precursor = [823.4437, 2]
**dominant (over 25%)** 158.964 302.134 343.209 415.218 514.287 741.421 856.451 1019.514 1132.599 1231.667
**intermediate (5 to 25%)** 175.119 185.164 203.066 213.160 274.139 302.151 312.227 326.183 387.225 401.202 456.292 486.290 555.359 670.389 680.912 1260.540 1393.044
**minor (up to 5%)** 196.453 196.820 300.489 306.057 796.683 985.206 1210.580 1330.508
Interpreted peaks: 175.119 = y1, 185.164 = internal VI-CO, 203.066 = b2, 213.160 = internal VI, 274.139 = a3, 302.134 = b3, 312.227 = internal VIV, 326.183 = y3-NH3, 343.209 = y3, 387.225 = a4, 415.218 = b4, 456.292 = y4, 486.290 = a5, 514.287 = b5, 555.359 = y5, 670.389 = y6, 741.421 = y7, 856.451 = y8, 1019.514 = y9, 1132.599 = y10, 1231.667 = y11
Sequence: SDVIVLYDADVIPAR
Confidence: 0.99
Molecular formula: C74H120N18O24
Share of listed intensity explained: 85%
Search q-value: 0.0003
Protein: Putative glycosyl transferase family protein (NCAV_1277, A0A2K5AS65)
Organism: Candidatus Nitrosocaldus
Order not shown by the fragments: S1-D2, P13-A14

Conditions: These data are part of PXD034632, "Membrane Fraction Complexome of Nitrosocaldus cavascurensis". Derived from Candidatus Nitrosocaldus cavascurensis. Recorded for this sample: material: cell membrane fraction; medium: freshwater medium with 1 mM ammonium chloride and 1 mM pyruvate; setting: bioreactor batch culture at 68 °C, pH 7.0; extract: n-dodecyl-beta-D-maltoside solubilized membrane proteins, blue-native PAGE gel bands. The proteins were cleaved with trypsin. The measurements were made on Q Exactive HF. The software merged each recognised isotope cluster into one peak at charge 1.